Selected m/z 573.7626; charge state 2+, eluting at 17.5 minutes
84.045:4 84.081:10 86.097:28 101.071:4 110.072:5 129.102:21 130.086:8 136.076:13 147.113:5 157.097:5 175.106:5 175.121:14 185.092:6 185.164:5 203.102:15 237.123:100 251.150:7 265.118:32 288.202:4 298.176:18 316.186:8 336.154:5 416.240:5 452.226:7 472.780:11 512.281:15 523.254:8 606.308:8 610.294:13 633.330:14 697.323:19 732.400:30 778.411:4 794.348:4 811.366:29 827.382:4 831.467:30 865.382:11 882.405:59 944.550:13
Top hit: TYANSSAGGYR (99%)
Modified residues: none; Theoretical neutral mass: 1145.5102 Da; Error: +0.4 ppm; Explained intensity: 52%; Organism: Nasonia vitripennis; Observed mass: 1145.511 Da; Order not shown by the fragments: T1-Y2, G8-Y10
Fragment assignments:
- 136.076: Y immonium
- 175.121: y_1
- 237.123: a_2
- 265.118: b_2
- 336.154: b_3
- 452.226: y_4
- 523.254: y_5
- 610.294: y_6
- 697.323: y_7
- 794.348: y_8-NH3
- 811.366: y_8
- 865.382: y_9-NH3
- 882.405: y_9

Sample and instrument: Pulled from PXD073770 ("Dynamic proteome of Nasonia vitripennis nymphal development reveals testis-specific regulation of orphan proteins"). The analysed material came from Nasonia vitripennis. Protease for the digest: trypsin. The instrument was Q Exactive HF.